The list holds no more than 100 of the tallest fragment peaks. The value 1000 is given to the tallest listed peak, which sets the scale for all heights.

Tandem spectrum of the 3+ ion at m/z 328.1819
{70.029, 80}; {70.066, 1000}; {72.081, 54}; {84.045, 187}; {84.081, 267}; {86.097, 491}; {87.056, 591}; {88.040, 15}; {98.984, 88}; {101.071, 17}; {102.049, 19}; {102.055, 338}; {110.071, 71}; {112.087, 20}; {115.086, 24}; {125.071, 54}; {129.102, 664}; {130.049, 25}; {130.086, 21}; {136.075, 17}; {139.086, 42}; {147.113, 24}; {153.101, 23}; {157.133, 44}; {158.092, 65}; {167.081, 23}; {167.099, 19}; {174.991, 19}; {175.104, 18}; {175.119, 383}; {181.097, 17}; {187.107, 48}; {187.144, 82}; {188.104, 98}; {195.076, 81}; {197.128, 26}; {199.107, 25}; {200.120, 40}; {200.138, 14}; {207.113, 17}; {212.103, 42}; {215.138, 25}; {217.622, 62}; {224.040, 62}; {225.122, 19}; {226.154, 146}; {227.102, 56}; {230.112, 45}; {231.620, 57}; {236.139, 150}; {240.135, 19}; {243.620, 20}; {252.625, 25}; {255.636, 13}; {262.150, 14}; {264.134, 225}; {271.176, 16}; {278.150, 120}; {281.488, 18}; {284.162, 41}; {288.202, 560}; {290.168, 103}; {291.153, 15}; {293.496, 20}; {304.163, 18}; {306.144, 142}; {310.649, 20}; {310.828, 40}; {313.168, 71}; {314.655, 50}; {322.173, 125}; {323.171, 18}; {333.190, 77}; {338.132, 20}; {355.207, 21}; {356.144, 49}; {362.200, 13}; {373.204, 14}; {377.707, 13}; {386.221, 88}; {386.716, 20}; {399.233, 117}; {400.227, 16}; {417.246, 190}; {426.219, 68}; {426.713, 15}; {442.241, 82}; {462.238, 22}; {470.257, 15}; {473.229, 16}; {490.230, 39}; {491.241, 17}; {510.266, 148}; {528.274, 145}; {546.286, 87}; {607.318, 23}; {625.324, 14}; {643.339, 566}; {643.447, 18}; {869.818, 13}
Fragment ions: y1 +R = 175.119, y2 +L = 288.202, y3 +E = 417.246, y4 +E = 546.286, y5 +P = 643.339, y5^2+ = 322.173, y6^2+ +K = 386.221, y7^3+ +P = 290.168, b2 +NP = 212.103, y1-17 = 158.092, y2-17 = 271.176, y3-18 = 399.233, y3-18^2+ = 200.120, y4-18 = 528.274, y5-18 = 625.324, y5-18^2+ = 313.168, y6-17^2+ = 377.707, b2-17 = 195.076, b3-17 = 323.171, a1 = 87.056, int PE-28 = 199.107, int PK = 226.154, int PE = 227.102, int PEE-18 = 338.132, int PEE = 356.144, immonium P = 70.066, immonium E-18 = 84.045, immonium K-17 = 84.081, immonium L/I = 86.097, immonium E = 102.055, immonium R-17 = 112.087
Best hit: NPKPEELR, 0.99
Elemental formula: C42H71N13O14; Theoretical neutral mass: 981.5243 Da; Mass error: -0.5 ppm; Intensity explained: 63%; Backbone bonds with an ion: 7 of 7; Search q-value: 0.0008; Source protein: Protein PALS1 (Pals1, Q9JLB2); Protein's organism: Mus musculus

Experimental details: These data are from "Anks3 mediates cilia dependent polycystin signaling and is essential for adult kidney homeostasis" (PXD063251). Source organism: Mus musculus. The sample: strain: Pkd1 flox/flox; Pax8rtTA; TetOCre; material: primary kidney cell culture; extract: anti-Anks3 immunoprecipitate, 75 kDa gel band. The protein sample was treated with trypsin for digestion. Measurements were performed with Q Exactive Plus as the instrument.